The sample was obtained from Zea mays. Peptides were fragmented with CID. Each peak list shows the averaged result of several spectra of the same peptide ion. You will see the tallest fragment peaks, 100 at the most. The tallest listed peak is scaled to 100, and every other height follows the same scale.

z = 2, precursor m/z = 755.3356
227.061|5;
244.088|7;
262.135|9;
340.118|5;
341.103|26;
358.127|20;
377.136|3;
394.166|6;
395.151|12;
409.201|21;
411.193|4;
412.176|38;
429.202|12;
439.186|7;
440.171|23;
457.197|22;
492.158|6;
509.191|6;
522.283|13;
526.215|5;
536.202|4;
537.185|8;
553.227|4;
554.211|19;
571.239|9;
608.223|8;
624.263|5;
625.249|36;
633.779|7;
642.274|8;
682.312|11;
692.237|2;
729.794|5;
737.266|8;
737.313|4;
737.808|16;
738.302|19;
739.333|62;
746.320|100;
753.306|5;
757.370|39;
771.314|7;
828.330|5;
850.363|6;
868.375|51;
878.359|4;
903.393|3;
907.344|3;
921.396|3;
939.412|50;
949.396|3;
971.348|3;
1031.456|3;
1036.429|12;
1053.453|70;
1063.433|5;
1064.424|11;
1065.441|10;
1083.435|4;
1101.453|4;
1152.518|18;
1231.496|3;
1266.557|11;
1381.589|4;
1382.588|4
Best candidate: QN[+0.9840]NVNAEGC[+57.0215]LFDK (0.95)
Modifications: deamidation on N2 and carbamidomethylation on C9
Chemical formula: C62H96N18O24S
Monoisotopic mass: 1508.6566 Da
Intensity explained: 75%
Bond coverage: 11 of 12
Protein: Fructokinase-2 (FRK2, Q6XZ78)
Protein's organism: Zea mays
Order not shown by the fragments: D12-K13
Ions assigned:
227.061  b2-NH3
244.088  b2
262.135  y2
340.118  b3-H2O
341.103  b3-NH3
358.127  b3
409.201  y3
429.202  a4
439.186  b4-H2O
440.171  b4-NH3
457.197  b4
522.283  y4
536.202  int. C[+57.0215]LFD
553.227  b5-H2O
554.211  b5-NH3
571.239  b5
624.263  b6-H2O
625.249  b6-NH3
633.779  y11++
642.274  b6
682.312  y5
739.333  y6
746.320  prec-H2O++
753.306  b7-H2O
771.314  b7
828.330  b8
850.363  y7-H2O
868.375  y7
921.396  y8-H2O
939.412  y8
971.348  b9-NH3
1036.429  y9-NH3
1053.453  y9
1083.435  b10-H2O
1101.453  b10
1152.518  y10
1231.496  b11-NH3
1266.557  y11
1381.589  y12
1382.588  y12 iso1